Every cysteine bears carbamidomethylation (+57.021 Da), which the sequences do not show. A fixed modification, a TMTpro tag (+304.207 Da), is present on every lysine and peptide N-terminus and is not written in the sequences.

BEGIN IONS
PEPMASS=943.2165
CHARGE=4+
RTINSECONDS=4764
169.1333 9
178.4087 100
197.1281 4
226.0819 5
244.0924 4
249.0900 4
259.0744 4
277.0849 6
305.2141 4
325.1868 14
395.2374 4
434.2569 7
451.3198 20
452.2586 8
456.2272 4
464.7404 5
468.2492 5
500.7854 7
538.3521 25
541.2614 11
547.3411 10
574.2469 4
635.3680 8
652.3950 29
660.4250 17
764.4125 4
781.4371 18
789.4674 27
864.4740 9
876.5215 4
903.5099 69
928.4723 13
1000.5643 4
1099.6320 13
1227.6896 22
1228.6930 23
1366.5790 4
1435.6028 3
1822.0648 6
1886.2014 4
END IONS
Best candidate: ELLENPVQPINDM(+15.99)SYFGCLDSVM(+15.99)ENSK, probability 99%
PTMs: oxidation on M13 and oxidation on M23 | Molecular formula: C150[13C]14H259N35[15N]4O55S3 | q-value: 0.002 | Protein match: Talin-1 (TLN1, Q9Y490) | Residues: 1375-1401 | Protein's organism: Homo sapiens | Measured neutral mass: 3768.837 Da
Fragment ions:
451.3198	y1
538.3521	y2
652.3950	y3
781.4371	y4
928.4723	y5
464.7404	y5²⁺
434.2569	b1
547.3411	b2
660.4250	b3
789.4674	b4
903.5099	b5
1000.5643	b6
1099.6320	b7
1227.6896	b8
635.3680	y3-NH3
764.4125	y4-NH3
864.4740	y5-CH4SO
456.2272	y5-NH3²⁺
169.1333	int. PV-CO
197.1281	int. PV
226.0819	int. EN-H2O
244.0924	int. EN
249.0900	int. M(+15.99)E-CO
259.0744	int. M(+15.99)E-H2O
277.0849	int. M(+15.99)E
325.1868	int. PVQ
305.2141	cleaved tag
1228.6930	b8 iso1

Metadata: The biological source of the sample is Homo sapiens. Conditions of this sample: strain: HCT116; material: cell lysate; extract: soluble fraction after 48-58 °C heat gradient; multiplexed treatments: water control, O-acetyl-ADP-ribose, ADP-ribose, nicotinamide, NAD, AMP (1 mM each). The digestion used trypsin. These are HCD spectra acquired on Orbitrap Fusion Lumos.